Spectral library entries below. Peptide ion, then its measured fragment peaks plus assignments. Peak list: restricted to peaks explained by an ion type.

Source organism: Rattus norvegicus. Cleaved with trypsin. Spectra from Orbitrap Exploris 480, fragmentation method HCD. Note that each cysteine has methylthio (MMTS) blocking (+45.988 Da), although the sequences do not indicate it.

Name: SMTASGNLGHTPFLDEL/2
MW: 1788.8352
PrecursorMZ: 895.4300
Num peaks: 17
110.071 97 imm H
120.081 100 imm F
191.085 48 a2
219.079 67 b2
243.135 68 y2-18
302.118 51 b3-18
320.127 43 b3
373.152 37 b4-18
733.385 37 y6
1057.478 53 b11
1141.574 30 y10
1301.614 32 b13
1312.672 34 y12
1399.678 30 y13
1400.678 30 y13+i
1414.691 39 b14
1529.731 28 b15
Chance of being right: 99%

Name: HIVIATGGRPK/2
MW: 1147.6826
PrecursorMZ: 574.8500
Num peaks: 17
110.071 34 imm H
112.088 2 imm R-17
129.103 3 y1-18
147.114 2 y1
216.097 2 int. TGG
223.155 66 a2
251.150 62 b2
332.207 12 b3-18
350.219 15 b3
453.274 4 b9(2+)
463.311 7 b4
514.313 5 y5
615.359 13 y6
686.395 21 y7
799.480 26 y8
898.547 100 y9
1011.638 14 y10
Chance of being right: 99%

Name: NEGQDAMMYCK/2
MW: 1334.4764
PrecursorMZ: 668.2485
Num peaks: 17
129.103 24 y1-18
130.087 22 y1-17
136.076 34 imm Y
147.113 44 y1
216.098 65 a2
226.081 55 b2-18
227.065 9 b2-17
244.093 100 b2
296.110 23 y2
301.112 10 b3
459.170 28 y3
590.216 28 y4
721.250 18 y5
792.283 19 y6
907.317 31 y7
1035.366 13 y8
1092.382 63 y9
Chance of being right: 99%